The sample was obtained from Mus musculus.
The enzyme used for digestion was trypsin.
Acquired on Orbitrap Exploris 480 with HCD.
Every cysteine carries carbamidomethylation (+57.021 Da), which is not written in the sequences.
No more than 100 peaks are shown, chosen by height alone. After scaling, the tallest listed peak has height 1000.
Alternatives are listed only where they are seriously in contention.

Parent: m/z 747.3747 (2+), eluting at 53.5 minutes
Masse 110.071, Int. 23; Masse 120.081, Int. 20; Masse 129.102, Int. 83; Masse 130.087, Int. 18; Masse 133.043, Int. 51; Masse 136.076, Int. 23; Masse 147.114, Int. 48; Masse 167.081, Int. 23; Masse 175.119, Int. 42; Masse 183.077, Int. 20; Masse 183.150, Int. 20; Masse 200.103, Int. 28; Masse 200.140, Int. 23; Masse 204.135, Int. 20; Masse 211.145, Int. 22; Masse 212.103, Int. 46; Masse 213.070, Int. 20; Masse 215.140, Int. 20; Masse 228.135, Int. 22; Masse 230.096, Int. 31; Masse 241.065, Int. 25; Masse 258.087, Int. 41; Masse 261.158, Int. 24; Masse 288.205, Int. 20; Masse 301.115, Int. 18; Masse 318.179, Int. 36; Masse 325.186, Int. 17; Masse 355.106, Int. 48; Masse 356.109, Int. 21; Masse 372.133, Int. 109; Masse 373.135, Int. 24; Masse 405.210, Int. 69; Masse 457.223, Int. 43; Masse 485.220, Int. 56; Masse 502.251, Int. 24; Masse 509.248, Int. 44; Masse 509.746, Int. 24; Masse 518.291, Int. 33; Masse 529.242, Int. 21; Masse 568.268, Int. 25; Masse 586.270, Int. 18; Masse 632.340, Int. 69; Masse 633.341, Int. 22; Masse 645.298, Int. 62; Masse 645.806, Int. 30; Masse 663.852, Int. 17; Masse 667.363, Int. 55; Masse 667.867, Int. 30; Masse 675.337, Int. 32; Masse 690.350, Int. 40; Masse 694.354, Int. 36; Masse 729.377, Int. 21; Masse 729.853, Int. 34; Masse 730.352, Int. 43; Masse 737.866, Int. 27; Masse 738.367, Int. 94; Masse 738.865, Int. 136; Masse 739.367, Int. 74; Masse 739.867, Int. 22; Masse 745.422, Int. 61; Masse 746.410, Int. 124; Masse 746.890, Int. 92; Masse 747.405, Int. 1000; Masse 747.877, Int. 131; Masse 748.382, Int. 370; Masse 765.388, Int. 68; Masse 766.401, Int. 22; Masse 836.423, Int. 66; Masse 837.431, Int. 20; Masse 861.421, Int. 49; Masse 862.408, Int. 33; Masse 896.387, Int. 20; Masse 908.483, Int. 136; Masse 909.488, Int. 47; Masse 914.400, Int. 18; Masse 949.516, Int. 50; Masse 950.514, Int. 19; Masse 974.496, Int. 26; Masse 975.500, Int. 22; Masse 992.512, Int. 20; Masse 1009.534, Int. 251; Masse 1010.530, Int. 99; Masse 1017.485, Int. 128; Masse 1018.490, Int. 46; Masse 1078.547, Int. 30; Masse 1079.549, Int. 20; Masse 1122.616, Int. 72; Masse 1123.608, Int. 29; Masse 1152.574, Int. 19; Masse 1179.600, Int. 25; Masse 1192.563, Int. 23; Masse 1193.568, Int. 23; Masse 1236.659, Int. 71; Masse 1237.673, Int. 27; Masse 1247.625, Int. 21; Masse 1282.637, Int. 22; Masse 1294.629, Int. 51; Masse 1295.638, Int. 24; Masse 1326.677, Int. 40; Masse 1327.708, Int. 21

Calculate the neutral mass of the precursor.
1492.735 Da; that is (m/z − 1.00728) times 2.

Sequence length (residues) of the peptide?
Length: 13 residues.

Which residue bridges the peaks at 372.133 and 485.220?
The gap amounts to 113.087; the matching residue is leucine or isoleucine (L/I) at residue mass 113.084.

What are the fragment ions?
- y1 +K, 147.11
- y2 +N, 261.16
- y3 +G, 318.18
- y4 +S, 405.21
- y5 +L, 518.29
- y6 +N, 632.34
- y7 +L, 745.42
- y8 +Y, 908.48
- y9 +T, 1009.53
- y10 +L, 1122.62
- y11 +N, 1236.66
- y12^2 +P, 667.36
- b2 +CP, 258.09
- b3 +N, 372.13
- b4 +L, 485.22
- b5 +T, 586.27
- b7 +YL, 862.41
- y1-18, 129.10
- y1-17, 130.09
- y9-17, 992.51
- b3-17, 355.11
- a1, 133.04
- a2, 230.10
- a4, 457.22
- precursor-18^2, 738.37
- precursor-17^2, 738.87
- internal NL-28, 200.14
- internal PN, 212.10
- internal LT, 215.14
- internal NL, 228.14
- internal PNL, 325.19
- imm(Y), 136.08
- b3-17+i, 356.11
- b3+i, 373.14
- y6+i, 633.34
- y12^2+i, 667.87
- precursor-17^2+i, 739.37
- precursor-17^2+2i, 739.87
- y8+i, 909.49
- y9+i, 1010.53
- y11+i, 1237.67

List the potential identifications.
CPNLTYLNLSGNK 99%

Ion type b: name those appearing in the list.
b2, b3, b4, b5 and b7.